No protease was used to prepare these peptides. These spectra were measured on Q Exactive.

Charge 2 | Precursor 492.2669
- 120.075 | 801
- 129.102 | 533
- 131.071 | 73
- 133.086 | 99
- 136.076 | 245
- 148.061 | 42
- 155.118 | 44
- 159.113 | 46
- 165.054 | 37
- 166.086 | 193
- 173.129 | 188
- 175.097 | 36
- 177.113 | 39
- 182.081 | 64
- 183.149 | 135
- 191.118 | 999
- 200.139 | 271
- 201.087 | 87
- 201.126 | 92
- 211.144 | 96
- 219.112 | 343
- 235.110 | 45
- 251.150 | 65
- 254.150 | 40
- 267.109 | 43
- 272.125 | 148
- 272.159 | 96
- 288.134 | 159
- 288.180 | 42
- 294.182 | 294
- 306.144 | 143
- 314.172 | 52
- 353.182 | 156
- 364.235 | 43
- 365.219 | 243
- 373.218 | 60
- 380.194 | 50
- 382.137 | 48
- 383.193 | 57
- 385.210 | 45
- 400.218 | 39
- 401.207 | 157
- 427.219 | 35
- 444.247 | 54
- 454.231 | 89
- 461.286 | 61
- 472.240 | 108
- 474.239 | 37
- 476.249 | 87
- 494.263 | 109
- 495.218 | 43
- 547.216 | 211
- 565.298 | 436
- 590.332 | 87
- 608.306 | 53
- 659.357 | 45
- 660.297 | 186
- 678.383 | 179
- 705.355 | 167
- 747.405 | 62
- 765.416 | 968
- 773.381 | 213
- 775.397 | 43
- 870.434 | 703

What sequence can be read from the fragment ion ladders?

Given a precursor m/z of 492.2669 and a charge of 2+, the neutral mass equals 982.519 Da.

y series from the C-terminal end, starting value H2O + H+ (19.018):
y1 166.086: +147.068 = F
y2 294.182: +128.096 = K
y3 365.219: +71.037 = A
y4 494.263: +129.044 = E
y5 565.298: +71.035 = A
y6 678.383: +113.085 = L/I
y7 765.416: +87.033 = S
Subtract the last y ion from the whole peptide (MH+): 218.11 = a gap that may be A + F (this step gives no order)

Reading the b ions from the N-terminus, with a proton (1.007) as the start:
b2 219.112: +218.105 = a gap that may be A + F (this step gives no order)
b3 306.144: +87.032 = S

Result: {218.105}SLAEAKF, incomplete where a mass is shown. I and L are not distinguished.

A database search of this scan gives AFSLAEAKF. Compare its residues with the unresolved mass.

- AF: calculated 218.106, observed 218.105
Calculated mass 982.512 Da; observed 982.519 Da.

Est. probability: 99%
Labelled peaks:
166.086 → y1
191.118 → a2
200.139 → int. AK
201.087 → int. AE
219.112 → b2
235.110 → int. FS
254.150 → int. SLA-H2O
272.125 → int. AEA
272.159 → int. SLA
288.134 → b3-H2O
294.182 → y2
306.144 → b3
314.172 → int. LAE
365.219 → y3
385.210 → int. LAEA
400.218 → int. AEAK
401.207 → b8-NH3++
476.249 → y4-H2O
494.263 → y4
565.298 → y5
678.383 → y6
747.405 → y7-H2O
765.416 → y7